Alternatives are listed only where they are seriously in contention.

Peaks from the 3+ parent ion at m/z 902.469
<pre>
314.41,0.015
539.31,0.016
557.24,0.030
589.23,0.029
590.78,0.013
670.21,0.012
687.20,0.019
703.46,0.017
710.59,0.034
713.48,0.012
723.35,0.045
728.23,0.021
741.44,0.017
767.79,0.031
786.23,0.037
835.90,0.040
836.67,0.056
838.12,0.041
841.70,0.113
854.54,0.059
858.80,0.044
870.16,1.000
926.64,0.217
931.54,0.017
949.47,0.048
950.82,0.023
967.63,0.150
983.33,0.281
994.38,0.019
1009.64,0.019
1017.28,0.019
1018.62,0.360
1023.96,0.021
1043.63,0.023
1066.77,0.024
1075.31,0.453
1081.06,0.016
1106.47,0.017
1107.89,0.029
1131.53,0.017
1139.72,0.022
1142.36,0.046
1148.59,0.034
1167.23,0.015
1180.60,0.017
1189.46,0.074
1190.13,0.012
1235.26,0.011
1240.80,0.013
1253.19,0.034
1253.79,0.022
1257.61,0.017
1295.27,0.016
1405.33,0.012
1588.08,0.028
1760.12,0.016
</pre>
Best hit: SLQDIIAILGM[+15.9949]DELSE[+14.0157]EDKLTVSR, very low, 35% or SLQDIIAILGM[+15.9949]DELSEE[+14.0157]DKLTVSR, very low, 35% or SLQDIIAILGM[+15.9949]DELSEED[+14.0157]KLTVSR, very low, 10% or SLQDIIAILGM[+15.9949]DE[+14.0157]LSEEDKLTVSR, very low, 5% or something else, very low, 15%
Localization is not certain.
Protein: ATP synthase F(1) complex subunit beta, mitochondrial (ATP5F1B, P06576)
Residues: 433-456
Organism: Homo sapiens
Peak labels for the first candidate:
ion	m/z
b_5	557.24
y_10++	589.23
y_12++	710.59
b_7-H2O	723.35
y_13++	767.79
y_22+++	835.90
b_8-H2O	836.67
y_14++	841.70
b_8	854.54
y_15++	870.16
y_16++	926.64
b_9-H2O	949.47
b_9	967.63
y_17++	983.33
y_18++	1018.62
y_19++	1075.31
y_21++	1189.46
y_22++	1253.19

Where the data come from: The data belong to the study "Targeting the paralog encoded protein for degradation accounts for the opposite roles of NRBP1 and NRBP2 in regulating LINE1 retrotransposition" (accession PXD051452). The material is from Homo sapiens. Protease used: trypsin. Expect fragment mass errors of up to 0.5 m/z.